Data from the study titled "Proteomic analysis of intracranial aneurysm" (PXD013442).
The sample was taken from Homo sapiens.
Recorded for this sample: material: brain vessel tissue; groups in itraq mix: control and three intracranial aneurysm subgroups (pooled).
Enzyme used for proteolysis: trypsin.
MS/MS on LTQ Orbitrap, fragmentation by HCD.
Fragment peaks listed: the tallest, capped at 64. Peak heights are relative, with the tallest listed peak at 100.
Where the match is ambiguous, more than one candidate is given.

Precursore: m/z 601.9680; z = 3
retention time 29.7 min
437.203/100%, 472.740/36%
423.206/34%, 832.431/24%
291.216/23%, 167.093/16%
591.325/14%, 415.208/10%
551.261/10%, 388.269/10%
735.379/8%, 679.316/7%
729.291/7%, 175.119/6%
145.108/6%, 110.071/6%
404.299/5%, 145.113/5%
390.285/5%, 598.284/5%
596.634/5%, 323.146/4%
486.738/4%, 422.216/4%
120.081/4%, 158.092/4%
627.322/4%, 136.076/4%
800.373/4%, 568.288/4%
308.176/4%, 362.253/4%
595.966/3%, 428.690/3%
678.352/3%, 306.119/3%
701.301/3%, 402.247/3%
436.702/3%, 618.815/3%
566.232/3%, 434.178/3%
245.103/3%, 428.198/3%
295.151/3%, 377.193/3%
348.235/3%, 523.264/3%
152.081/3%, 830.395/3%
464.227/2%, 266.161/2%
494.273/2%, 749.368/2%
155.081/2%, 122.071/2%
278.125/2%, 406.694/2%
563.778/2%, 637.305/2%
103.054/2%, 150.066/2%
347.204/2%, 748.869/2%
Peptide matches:
1. (+144.10)-YNEQH(+57.02)VPGSPFTAR (probable)
PTMs: an iTRAQ 4-plex tag on the N-terminus and carbamidomethylation on H5; Formula: C77[13C]3H118N23[15N]O24; Precursor error: -0.0 ppm; Matched intensity: 53%; Bonds covered: 12 of 13; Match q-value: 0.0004; Species: Homo sapiens; Measured neutral mass: 1802.882 Da; Order not shown by the fragments: T12-A13
Peak annotations:
437.203/100% (b5^2+), 472.740/36% (none)
423.206/34% (none), 832.431/24% (y8)
291.216/23% (none), 167.093/16% (none)
591.325/14% (y5), 415.208/10% (none)
551.261/10% (b3), 388.269/10% (none)
735.379/8% (y7), 679.316/7% (b4)
729.291/7% (none), 175.119/6% (y1)
145.108/6% (none), 110.071/6% (imm. H)
404.299/5% (none), 145.113/5% (none)
390.285/5% (none), 598.284/5% (b9-H2O^2+)
596.634/5% (none), 323.146/4% (int(QH(+57.02)))
486.738/4% (b6^2+), 422.216/4% (b2)
120.081/4% (imm. F), 158.092/4% (y1-NH3)
627.322/4% (y11^2+), 136.076/4% (imm. Y)
800.373/4% (none), 568.288/4% (none)
308.176/4% (b1), 362.253/4% (none)
595.966/3% (precursor-H2O^3+), 428.690/3% (b5-NH3^2+)
678.352/3% (y6), 306.119/3% (none)
701.301/3% (none), 402.247/3% (none)
436.702/3% (none), 618.815/3% (y11-NH3^2+)
566.232/3% (int(NEQH(+57.02))), 434.178/3% (none)
245.103/3% (none), 428.198/3% (b5-H2O^2+)
295.151/3% (int(QH(+57.02)-CO)), 377.193/3% (none)
348.235/3% (none), 523.264/3% (a3)
152.081/3% (none), 830.395/3% (none)
464.227/2% (none), 266.161/2% (none)
494.273/2% (y4), 749.368/2% (y13^2+ 13C)
155.081/2% (int(PG)), 122.071/2% (none)
278.125/2% (none), 406.694/2% (none)
563.778/2% (b8^2+), 637.305/2% (none)
103.054/2% (none), 150.066/2% (none)
347.204/2% (y3), 748.869/2% (y13^2+)